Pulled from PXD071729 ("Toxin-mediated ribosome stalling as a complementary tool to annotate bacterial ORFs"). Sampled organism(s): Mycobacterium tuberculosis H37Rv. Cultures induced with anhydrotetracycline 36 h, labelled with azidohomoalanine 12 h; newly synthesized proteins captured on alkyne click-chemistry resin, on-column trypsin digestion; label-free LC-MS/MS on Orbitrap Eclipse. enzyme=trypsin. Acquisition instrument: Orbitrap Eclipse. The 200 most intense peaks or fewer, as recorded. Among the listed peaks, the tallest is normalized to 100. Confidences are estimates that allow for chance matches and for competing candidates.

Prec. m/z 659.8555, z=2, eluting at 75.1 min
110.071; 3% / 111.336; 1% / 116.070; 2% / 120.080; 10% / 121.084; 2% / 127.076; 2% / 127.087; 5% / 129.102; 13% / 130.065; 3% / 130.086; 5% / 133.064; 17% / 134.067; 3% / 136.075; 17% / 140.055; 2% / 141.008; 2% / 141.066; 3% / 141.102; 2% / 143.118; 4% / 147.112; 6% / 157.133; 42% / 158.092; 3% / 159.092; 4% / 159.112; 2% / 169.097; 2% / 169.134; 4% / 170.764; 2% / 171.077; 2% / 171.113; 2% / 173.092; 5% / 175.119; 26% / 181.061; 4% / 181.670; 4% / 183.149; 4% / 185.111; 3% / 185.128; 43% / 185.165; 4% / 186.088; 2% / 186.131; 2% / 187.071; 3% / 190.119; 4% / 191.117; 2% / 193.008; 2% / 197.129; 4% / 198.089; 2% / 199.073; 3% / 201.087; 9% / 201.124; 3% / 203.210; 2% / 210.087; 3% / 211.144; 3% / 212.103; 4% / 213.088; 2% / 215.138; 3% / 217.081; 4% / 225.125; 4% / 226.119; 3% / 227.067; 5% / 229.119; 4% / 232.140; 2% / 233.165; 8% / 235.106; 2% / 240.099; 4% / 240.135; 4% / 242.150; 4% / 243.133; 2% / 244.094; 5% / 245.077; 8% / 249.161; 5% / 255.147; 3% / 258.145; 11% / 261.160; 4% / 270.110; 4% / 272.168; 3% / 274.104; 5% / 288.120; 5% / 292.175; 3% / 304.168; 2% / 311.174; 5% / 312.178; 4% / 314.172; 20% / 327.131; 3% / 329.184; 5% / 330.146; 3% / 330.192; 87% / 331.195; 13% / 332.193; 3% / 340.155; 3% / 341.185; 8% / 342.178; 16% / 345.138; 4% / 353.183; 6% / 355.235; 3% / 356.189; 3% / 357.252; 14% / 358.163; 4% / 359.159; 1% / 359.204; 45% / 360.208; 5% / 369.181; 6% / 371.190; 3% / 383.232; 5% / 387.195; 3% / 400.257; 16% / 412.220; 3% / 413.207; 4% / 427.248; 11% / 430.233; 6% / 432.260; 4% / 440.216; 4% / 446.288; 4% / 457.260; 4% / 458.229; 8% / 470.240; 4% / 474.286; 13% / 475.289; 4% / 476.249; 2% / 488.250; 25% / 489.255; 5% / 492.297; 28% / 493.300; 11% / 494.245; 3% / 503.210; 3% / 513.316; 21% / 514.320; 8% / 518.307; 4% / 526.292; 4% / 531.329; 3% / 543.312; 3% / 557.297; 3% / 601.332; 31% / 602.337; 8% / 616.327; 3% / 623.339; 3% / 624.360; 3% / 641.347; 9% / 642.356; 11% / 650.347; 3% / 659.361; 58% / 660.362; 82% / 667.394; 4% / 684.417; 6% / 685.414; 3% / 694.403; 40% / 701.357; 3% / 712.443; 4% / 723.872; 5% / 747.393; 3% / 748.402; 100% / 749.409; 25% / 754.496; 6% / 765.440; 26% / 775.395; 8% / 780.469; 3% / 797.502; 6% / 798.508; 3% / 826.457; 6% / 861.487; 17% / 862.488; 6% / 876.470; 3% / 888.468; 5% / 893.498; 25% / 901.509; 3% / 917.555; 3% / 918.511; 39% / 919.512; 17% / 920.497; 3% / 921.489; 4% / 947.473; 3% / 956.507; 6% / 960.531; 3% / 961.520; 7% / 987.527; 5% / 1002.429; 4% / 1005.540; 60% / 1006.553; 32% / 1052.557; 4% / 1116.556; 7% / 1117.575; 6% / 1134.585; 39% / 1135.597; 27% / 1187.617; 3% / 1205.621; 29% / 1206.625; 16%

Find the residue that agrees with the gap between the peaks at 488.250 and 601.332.
The interval measures 113.082 and matches leucine or isoleucine (L/I), residue mass 113.084.

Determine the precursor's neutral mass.
Result 1317.696 Da; calc: (m/z − 1.00728) × 2.

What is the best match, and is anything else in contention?
IAESGIFIEPSR, firm

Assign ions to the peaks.
120.080 = imm(F); 121.084 = imm(F) M+1; 143.118 = int(GI-CO); 157.133 = a2+; 158.092 = y1-NH3+; 171.113 = int(GI); 173.092 = int(AE-CO); 175.119 = y1+; 185.128 = b2+; 186.131 = b2+ M+1; 199.073 = int(ES-H2O); 201.087 = int(AE); 215.138 = int(IE-CO); 217.081 = int(ES); 225.125 = int(IE-H2O); 233.165 = int(IF-CO); 240.135 = int(SGI-H2O); 243.133 = int(IE); 258.145 = int(SGI); 261.160 = int(IF); 270.110 = int(AES-H2O); 274.104 = int(ESG); 288.120 = int(AES); 314.172 = b3+; 342.178 = y3-NH3+; 359.204 = y3+; 360.208 = y3+ M+1; 430.233 = a5+; 440.216 = b5-H2O+; 458.229 = b5+; 470.240 = y4-H2O+; 488.250 = y4+; 489.255 = y4+ M+1; 601.332 = y5+; 602.337 = y5+ M+1; 748.402 = y6+; 749.409 = y6+ M+1; 861.487 = y7+; 862.488 = y7+ M+1; 918.511 = y8+; 919.512 = y8+ M+1; 987.527 = y9-H2O+; 1005.540 = y9+; 1134.585 = y10+; 1135.597 = y10+ M+1; 1187.617 = y11-H2O+; 1205.621 = y11+; 1206.625 = y11+ M+1

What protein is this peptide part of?
cAMP/cGMP dual specificity phosphodiesterase Rv0805 (Rv0805, P9WP65), residues 285 to 296.

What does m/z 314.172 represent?
m/z 314.172 is identified as b3+, representing the first 3 residues (IAE), charge 1+.

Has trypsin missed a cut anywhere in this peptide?
None present.

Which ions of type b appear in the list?
b2, b3 and b5.